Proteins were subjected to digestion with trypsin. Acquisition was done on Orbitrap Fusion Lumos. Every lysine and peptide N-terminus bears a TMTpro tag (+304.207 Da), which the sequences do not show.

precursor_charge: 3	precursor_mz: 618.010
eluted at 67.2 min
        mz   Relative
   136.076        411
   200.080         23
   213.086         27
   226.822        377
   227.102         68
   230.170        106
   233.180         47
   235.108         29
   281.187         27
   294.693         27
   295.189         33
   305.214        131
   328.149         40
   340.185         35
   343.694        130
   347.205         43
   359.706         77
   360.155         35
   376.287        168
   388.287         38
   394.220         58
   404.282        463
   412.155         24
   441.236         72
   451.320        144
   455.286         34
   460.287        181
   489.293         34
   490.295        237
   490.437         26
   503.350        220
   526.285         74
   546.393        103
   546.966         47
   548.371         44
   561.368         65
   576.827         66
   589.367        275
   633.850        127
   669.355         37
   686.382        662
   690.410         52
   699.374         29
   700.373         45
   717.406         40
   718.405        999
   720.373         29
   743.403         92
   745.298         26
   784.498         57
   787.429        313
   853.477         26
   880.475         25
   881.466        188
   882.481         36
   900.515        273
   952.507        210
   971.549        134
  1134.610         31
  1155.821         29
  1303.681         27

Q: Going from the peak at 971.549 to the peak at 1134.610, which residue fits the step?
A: The match is tyrosine (Y): gap 163.061, residue mass 163.063.

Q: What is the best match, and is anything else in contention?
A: AGGVEYAITPEIATR [99%]

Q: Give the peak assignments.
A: 347.205 [y3] | 460.287 [y4] | 686.382 [y6] | 343.694 [y6 2+] | 787.429 [y7] | 394.220 [y7 2+] | 900.515 [y8] | 971.549 [y9] | 1134.610 [y10] | 490.295 [b3] | 589.367 [b4] | 718.405 [b5] | 881.466 [b6] | 952.507 [b7] | 669.355 [y6-NH3] | 561.368 [a4] | 690.410 [a5] | 853.477 [a6] | 227.102 [internal PE] | 235.108 [internal YA] | 328.149 [internal TPE] | 340.185 [internal PEI] | 441.236 [internal ITPE] | 136.076 [Y immonium] | 305.214 [whole tag]

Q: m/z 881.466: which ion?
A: At m/z 881.466 the ion is b6, which denotes the first 6 residues (AGGVEY), charge 1+.

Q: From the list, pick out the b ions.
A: b3, b4, b5, b6 and b7.

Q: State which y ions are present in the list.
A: y3, y4, y6, y7, y8, y9 and y10.